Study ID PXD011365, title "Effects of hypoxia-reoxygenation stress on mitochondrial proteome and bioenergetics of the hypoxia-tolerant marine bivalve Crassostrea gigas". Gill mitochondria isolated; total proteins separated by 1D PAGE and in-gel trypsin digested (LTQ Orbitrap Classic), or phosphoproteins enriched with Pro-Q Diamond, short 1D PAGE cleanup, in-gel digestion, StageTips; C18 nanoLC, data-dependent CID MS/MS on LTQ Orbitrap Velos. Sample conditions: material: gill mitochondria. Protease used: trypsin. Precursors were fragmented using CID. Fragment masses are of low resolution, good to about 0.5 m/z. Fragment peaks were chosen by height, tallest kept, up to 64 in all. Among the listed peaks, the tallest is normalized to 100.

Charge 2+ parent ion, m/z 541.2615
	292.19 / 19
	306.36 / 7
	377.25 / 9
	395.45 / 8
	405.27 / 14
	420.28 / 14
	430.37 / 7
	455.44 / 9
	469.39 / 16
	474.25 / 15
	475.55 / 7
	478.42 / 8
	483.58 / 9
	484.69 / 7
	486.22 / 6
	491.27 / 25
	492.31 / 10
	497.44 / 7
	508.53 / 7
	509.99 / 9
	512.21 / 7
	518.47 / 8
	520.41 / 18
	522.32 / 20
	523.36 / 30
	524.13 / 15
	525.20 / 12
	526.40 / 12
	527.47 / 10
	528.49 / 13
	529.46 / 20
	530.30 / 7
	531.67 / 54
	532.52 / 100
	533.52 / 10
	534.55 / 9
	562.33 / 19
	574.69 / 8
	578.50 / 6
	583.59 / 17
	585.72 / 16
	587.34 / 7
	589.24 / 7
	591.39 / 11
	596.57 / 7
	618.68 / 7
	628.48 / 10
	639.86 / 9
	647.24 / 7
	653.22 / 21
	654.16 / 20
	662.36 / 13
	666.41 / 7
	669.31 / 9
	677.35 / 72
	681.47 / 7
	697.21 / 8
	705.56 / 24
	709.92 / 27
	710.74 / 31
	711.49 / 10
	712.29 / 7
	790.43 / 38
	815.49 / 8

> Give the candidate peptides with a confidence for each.
#1 SGFIDAANMR (99%)

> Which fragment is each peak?
* 420.28 = y3 +NMR
* 491.27 = y4 +A
* 562.33 = y5 +A
* 677.35 = y6 +D
* 790.43 = y7 +I
* 469.39 = y8^2 +F
* 292.19 = b3 +SGF
* 405.27 = b4 +I
* 520.41 = b5 +D
* 591.39 = b6 +A
* 662.36 = b7 +A
* 474.25 = y4-NH3
* 377.25 = a4
* 532.52 = p-H2O^2
* 492.31 = y4 13C

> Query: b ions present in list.
b3, b4, b5, b6 and b7.

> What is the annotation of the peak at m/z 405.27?
m/z 405.27, ion b4, the first 4 residues (SGFI), charge 1+.

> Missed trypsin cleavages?
Zero missed sites.